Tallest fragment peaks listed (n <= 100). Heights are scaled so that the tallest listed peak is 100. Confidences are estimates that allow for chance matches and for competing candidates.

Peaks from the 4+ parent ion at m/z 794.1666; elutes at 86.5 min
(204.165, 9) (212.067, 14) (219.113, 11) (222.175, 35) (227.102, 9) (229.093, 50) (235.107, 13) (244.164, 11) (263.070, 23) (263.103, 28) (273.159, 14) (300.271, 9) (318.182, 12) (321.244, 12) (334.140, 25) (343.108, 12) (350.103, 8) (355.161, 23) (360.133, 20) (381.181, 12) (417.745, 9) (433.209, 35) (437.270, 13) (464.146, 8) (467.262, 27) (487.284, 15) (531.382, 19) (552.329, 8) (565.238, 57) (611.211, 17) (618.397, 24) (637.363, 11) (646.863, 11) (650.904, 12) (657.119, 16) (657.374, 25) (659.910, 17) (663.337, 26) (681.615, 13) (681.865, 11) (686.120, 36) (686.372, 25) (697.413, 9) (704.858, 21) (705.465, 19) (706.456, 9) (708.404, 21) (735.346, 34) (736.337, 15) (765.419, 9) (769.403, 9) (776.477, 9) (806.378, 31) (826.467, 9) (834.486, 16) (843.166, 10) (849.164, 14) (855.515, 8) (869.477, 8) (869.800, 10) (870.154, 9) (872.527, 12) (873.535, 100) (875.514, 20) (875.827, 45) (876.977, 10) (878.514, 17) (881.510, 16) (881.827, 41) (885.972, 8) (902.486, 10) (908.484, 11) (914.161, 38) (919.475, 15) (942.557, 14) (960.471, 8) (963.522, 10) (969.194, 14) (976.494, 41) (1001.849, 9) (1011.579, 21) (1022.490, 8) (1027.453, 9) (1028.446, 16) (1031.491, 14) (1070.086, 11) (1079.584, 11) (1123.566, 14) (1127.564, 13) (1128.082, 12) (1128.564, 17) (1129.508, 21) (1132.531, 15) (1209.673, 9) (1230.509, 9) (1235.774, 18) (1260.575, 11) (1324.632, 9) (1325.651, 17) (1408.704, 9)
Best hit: VAFDPEQK(+4)PLHGVLK(+4)T(ph)PTSS(ph)PASSPLVAK(+4) - probable; alternatively VAFDPEQK(+4)PLHGVLK(+4)T(ph)PTS(ph)SPASSPLVAK(+4) - outside chance
The fragments leave the site open.
PTMs: a SILAC label on K8, a SILAC label on K15, phosphorylation on T16, phosphorylation on S20 and a SILAC label on K29 | Molecular formula: C136H211[2H]12N35O47P2 | Precursor mass error: +0.3 ppm | Share of listed intensity explained: 29% | Backbone bonds with an ion: 13 of 28 | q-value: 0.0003 | From protein: Ribosomal RNA processing protein 1 homolog B (RRP1B, Q14684) | Taxon: Homo sapiens | Precursor neutral mass: 3172.637 Da | Order taken from the database: P5-K8, P9-K15, P17-T18, S19-S20, A22-S24, P25-L26, A28-K29
Fragment assignments (first sequence):
204.165,y2-H2O
222.175,y2
318.182,b3
321.244,y3
334.140,internal AFD
355.161,internal PEQ
433.209,b4
437.270,y9 2+
487.284,internal PEQK(+4)
531.382,y5
663.337,y13 2+
697.413,internal PEQK(+4)PL
704.858,y14-H3PO4 2+
769.403,y28 4+
776.477,y8
834.486,b15 2+
855.515,y9-H2O
873.535,y9
919.475,b8
942.557,y10-H3PO4
1001.849,y27 3+
1127.564,y11
1128.082,y21 2+
1128.564,y11 M+1
1325.651,y13
1408.704,y14-H3PO4

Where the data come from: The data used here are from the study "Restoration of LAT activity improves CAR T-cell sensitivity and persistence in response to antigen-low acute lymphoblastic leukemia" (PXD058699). Organism(s): Homo sapiens. Enzyme: trypsin. Instrument: Q Exactive HF-X, HCD.